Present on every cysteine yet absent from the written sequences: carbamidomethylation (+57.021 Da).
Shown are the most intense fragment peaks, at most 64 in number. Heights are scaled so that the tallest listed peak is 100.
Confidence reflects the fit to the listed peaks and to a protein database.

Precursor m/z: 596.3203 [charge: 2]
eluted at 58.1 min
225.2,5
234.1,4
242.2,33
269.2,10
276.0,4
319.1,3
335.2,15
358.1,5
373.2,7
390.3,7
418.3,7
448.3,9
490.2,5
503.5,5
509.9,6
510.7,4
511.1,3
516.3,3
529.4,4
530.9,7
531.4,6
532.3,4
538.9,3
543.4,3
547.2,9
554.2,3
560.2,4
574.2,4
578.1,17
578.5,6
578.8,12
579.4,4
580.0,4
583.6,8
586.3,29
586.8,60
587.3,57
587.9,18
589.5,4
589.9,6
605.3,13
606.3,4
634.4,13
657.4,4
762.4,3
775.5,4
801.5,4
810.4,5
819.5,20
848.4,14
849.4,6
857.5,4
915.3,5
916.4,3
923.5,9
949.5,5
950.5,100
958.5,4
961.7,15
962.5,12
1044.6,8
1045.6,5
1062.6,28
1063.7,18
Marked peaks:
- 225.2: b2-NH3
- 234.1: y2
- 242.2: b2
- 335.2: y3
- 373.2: b3
- 448.3: y4
- 529.4: y5-H2O
- 547.2: y5
- 586.8: precursor-H2O++
- 634.4: y6
- 762.4: y7
- 801.5: y8-H2O
- 819.5: y8
- 857.5: b8
- 950.5: y9
- 958.5: b9
Top hit: LQMGQSVLTSK
Confidence: 99%
Other possibilities: none found
Molecular formula: C50H90N14O17S | Monoisotopic mass: 1190.6329 Da | Mass error: -5.8 ppm | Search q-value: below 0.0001

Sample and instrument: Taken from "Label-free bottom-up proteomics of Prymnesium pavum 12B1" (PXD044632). The origin of the sample is Prymnesium parvum. The proteins were cleaved with trypsin. Mass spectrometer Orbitrap Fusion, fragmentation CID. Fragment masses are of low resolution, good to about 0.5 m/z.